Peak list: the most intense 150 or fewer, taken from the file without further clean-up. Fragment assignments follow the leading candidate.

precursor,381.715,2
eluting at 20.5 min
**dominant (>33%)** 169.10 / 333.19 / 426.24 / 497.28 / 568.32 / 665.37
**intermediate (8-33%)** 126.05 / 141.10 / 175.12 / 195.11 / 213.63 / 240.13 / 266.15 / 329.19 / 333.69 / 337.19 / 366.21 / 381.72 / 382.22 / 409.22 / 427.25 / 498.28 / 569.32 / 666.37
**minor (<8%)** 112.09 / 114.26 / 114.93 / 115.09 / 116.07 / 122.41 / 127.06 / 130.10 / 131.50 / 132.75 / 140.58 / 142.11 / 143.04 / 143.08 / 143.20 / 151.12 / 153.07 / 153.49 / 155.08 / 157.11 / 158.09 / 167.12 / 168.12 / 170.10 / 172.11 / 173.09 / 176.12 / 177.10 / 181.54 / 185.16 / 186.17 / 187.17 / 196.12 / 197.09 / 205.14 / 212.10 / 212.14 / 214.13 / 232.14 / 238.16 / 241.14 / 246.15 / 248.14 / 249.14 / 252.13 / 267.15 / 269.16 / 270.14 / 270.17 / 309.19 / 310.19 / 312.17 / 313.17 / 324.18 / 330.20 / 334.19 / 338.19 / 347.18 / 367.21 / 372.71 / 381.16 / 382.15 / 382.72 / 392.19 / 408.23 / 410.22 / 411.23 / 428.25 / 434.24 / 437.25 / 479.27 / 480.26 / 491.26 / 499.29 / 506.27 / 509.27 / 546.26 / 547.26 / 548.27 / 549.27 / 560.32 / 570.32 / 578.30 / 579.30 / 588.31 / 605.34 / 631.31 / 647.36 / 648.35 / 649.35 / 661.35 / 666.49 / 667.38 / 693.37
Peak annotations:
175.12	y1 +R
232.14	y2 +G
329.19	y3 +P
426.24	y4 +P
213.63	y4 2+
497.28	y5 +A
249.14	y5 2+
568.32	y6 +A
665.37	y7 +P
333.19	y7 2+
195.11	b2 +PP
266.15	b3 +A
337.19	b4 +A
434.24	b5 +P
588.31	b7 +PG
157.11	y1-H2O
158.09	y1-NH3
214.13	y2-H2O
312.17	y3-NH3
408.23	y4-H2O
409.22	y4-NH3
480.26	y5-NH3
648.35	y7-NH3
177.10	b2-H2O
248.14	b3-H2O
167.12	a2
238.16	a3
309.19	a4
560.32	a7
372.71	parent-H2O 2+
381.72	parent 2+
115.09	int. AA-CO
141.10	int. PA-CO
143.08	int. AA
155.08	int. PG
169.10	int. PA
240.13	int. PAA
252.13	int. PPG
491.26	int. PAAPPG
112.09	imm. R-NH3
142.11	int. PA-CO M+1
168.12	a2 M+1
170.10	int. PA M+1
176.12	y1 M+1
196.12	b2 M+1
241.14	int. PAA M+1
267.15	b3 M+1
310.19	a4 M+1
313.17	y3-NH3 M+1
330.20	y3 M+1
333.69	y7 2+ M+1
334.19	y7 2+ M+2
338.19	b4 M+1
382.22	parent 2+ M+1
382.72	parent 2+ M+2
410.22	y4-NH3 M+1
411.23	y4-NH3 M+2
427.25	y4 M+1
428.25	y4 M+2
498.28	y5 M+1
499.29	y5 M+2
569.32	y6 M+1
570.32	y6 M+2
649.35	y7-NH3 M+1
666.37	y7 M+1
667.38	y7 M+2
Shortlist:
1) PPAAPPGR: confident
Mods: none | Theoretical neutral mass: 761.4184 Da | Matched intensity: 92% | Backbone bonds with an ion: 7 of 7 | From protein: AT-rich interactive domain-containing protein 3A (ARID3A, Q99856) | Protein positions: 31-38 | Order not fixed by the main ion series: none

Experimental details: Biological source: Homo sapiens. Precursor fragmentation: HCD.